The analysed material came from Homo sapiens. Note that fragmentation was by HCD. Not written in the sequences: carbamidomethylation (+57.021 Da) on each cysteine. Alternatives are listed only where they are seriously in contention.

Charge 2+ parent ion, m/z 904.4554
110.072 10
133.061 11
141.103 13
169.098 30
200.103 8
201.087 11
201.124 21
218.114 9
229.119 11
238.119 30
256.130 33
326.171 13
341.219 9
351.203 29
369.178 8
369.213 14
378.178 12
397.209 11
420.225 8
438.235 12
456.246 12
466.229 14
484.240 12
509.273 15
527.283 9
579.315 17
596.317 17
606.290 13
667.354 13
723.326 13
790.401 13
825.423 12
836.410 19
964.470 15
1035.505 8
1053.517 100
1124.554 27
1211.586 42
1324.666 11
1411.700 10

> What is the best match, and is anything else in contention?
* DLPASLSAPMSAAHQLQA (almost certain, 99%)

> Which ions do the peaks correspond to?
{"imm H": 110.07, "int(PA-CO)": 141.10, "int(PA)": 169.10, "y2-H2O": 200.10, "y2-NH3": 201.09, "a2": 201.12, "y2": 218.11, "b2": 229.12, "int(PAS-H2O)": 238.12, "int(PAS)": 256.13, "b3": 326.17, "a4": 369.21, "b4": 397.21, "a5": 456.25, "b5-H2O": 466.23, "b5": 484.24, "int(PASLSA)": 527.28, "b6-H2O": 579.32, "y5": 596.32, "y6": 667.35, "y16^2": 790.40, "y8": 825.42, "y10-H2O": 1035.51, "y10": 1053.52, "y11": 1124.55, "y12": 1211.59, "y13": 1324.67, "y14": 1411.70}

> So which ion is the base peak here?
m/z 1053.517 is due to y10, that is, the last 10 residues (PMSAAHQLQA), charge 1+.

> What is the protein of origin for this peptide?
Atrophin-1 (ATN1, P54259), residues 1125 to 1142.

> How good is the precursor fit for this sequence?
A theoretical m/z of 904.4540 puts the error at +1.6 ppm.